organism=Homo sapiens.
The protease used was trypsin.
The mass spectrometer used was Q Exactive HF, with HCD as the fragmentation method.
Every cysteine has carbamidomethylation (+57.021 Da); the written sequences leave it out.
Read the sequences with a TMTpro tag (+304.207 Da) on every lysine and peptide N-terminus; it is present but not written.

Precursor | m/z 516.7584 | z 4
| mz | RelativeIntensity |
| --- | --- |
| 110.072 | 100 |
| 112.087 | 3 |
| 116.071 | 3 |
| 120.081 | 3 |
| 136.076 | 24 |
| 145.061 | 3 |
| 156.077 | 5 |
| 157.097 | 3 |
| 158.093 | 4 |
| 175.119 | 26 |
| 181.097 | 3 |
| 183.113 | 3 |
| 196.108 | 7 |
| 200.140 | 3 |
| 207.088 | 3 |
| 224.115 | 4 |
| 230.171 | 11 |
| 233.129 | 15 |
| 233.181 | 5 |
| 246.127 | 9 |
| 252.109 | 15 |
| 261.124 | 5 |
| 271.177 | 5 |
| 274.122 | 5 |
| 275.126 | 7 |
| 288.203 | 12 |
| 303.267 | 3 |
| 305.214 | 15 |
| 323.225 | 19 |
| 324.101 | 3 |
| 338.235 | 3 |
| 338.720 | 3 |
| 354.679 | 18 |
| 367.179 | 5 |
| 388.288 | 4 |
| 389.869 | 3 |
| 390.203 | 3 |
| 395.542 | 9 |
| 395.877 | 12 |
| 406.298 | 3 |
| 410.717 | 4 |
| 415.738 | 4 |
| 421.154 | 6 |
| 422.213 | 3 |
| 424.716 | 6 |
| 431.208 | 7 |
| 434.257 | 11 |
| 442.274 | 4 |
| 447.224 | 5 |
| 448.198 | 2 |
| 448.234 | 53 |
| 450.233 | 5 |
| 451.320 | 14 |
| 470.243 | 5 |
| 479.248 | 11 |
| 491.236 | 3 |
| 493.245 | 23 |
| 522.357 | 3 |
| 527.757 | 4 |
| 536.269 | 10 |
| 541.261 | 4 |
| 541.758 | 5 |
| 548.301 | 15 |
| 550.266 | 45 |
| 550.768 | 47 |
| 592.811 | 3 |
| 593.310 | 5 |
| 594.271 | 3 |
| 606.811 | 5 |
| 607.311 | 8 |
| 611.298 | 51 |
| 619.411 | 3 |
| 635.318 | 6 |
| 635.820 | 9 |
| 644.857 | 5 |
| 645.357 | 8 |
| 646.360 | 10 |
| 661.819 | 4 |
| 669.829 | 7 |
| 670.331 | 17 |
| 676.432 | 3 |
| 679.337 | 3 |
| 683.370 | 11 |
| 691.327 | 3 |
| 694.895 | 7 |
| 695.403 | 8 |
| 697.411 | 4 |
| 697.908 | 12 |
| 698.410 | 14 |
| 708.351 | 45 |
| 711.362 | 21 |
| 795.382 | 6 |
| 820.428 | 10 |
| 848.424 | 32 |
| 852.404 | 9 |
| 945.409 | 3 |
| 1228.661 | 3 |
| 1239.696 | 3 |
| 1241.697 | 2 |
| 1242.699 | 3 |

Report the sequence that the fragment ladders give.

The precursor m/z of 516.7584 at charge 4+ translates to a neutral mass of 2063.004 Da.

From the C-terminus, the y series, with water plus one proton (19.018) as its origin:
y1 175.119: +156.101 = R
y2 288.203: +113.084 = L/I
y3 448.234: +160.031 = C(+57.02)
y4 611.298: +163.064 = Y
y5 708.351: +97.053 = P
y6 795.382: +87.031 = S
y7 852.404: +57.022 = G
Taking the last y ion from MH+ leaves 1211.61 = a gap, left open

b series, read from the N-terminus, starting from a proton (1.007):
b1 434.257: +433.250 = E with the terminal +304.21
b2 548.301: +114.044 = N
b3 711.362: +163.061 = Y
b4 848.424: +137.062 = H

Given the precursor mass, the b ion at 848.424 and the y ion at 852.404 break bonds that are 364.19 apart: a gap, left open

These steps get as far as ENYH<364.19>GSPYCLR, leaving the gaps open. I and L are not distinguished.

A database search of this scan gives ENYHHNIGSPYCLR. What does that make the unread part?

Gap 364.19 -> HNI (364.186)
Total: 2062.997 Da calculated, 2063.004 Da from the precursor.

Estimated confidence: high
Fragment annotation: y1+ +R (175.119), y2+ +L (288.203), y3+ +C (448.234), y4+ +Y (611.298), y5+ +P (708.351), y5++ (354.679), y6+ +S (795.382), y7+ +G (852.404), b1+ +E (434.257), b2+ +N (548.301), b3+ +Y (711.362), b4+ +H (848.424), b4++ (424.716), b5++ +H (493.245), b6++ +N (550.266), b6+++ (367.179), b7++ +I (606.811), b8++ +G (635.318), y1-NH3+ (158.093), y2-NH3+ (271.177), y3-NH3+ (431.208), y4-NH3+ (594.271), y5-NH3+ (691.327), b6-H2O++ (541.261), b6-NH3++ (541.758), b9-H2O++ (669.829), a3+ (683.370), a4+ (820.428), GS internal (145.061), HN-CO internal (224.115), PY-CO internal (233.129), CL-CO internal (246.127), HN internal (252.109), PY internal (261.124), CL internal (274.122), HH internal (275.126), YC internal (324.101), PYC internal (421.154), HNIG internal (422.213), immonium H (110.072), immonium R-NH3 (112.087), immonium Y (136.076), tag ion (305.214), b6++ isotope (550.768)